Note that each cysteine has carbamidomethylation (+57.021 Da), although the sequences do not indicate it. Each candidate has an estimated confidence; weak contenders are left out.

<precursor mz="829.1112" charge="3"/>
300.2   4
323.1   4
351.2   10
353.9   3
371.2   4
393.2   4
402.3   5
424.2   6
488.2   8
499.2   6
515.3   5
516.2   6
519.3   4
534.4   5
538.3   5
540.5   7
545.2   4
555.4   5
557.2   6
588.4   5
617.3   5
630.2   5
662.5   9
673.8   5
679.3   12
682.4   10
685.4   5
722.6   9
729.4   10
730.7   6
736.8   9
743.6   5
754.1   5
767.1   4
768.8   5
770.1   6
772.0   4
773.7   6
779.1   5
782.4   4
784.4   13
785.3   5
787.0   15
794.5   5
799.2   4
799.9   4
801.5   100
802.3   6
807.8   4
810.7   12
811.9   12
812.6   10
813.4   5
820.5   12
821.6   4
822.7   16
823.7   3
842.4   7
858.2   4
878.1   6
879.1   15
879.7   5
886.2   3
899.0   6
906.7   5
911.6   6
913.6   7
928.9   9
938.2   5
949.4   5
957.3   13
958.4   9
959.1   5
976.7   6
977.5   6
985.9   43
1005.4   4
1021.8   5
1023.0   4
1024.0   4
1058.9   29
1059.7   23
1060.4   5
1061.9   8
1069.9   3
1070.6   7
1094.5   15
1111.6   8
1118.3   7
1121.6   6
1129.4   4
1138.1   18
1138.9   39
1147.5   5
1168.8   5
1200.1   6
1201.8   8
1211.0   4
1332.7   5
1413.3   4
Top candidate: PLSAFGGVIATNRPVSVEMANQVK, 0.99
Chemical formula: C109H181N31O33S | Calculated monoisotopic mass: 2484.3159 Da | Intensity explained: 44% | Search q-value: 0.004 | From protein: Bifunctional purine biosynthesis protein PurH (purH, U1F9S8) | Residues: 301-324 | Taxon: Cutibacterium granulosum | Precursor neutral mass: 2484.312 Da | Peptide ends: one end was not made by the enzyme | Stretches of unproven order: P1-L2, P14-V15, V17-K24
Fragment matches: b4-H2O 351.2, b5 516.2, b7 630.2, y12(2+) 679.3, b14-H2O(2+) 682.4, b8 729.4, y13(2+) 736.8, b16(2+) 784.4, y14(2+) 787.0, y7-H2O 801.5, y15(2+) 822.7, b9 842.4, y16(2+) 879.1, b10 913.6, y17(2+) 928.9, y18(2+) 957.3, y19(2+) 985.9, y9 1005.4, y20(2+) 1058.9, y21(2+) 1094.5, y22(2+) 1138.1, y11 1201.8

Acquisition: Organism(s): Cutibacterium granulosum DSM 20700. Enzymatic digestion was performed using trypsin. Spectra were acquired by CID fragmentation; the instrument was Orbitrap Fusion Lumos. The fragment scans are low resolution (about ±0.5 m/z).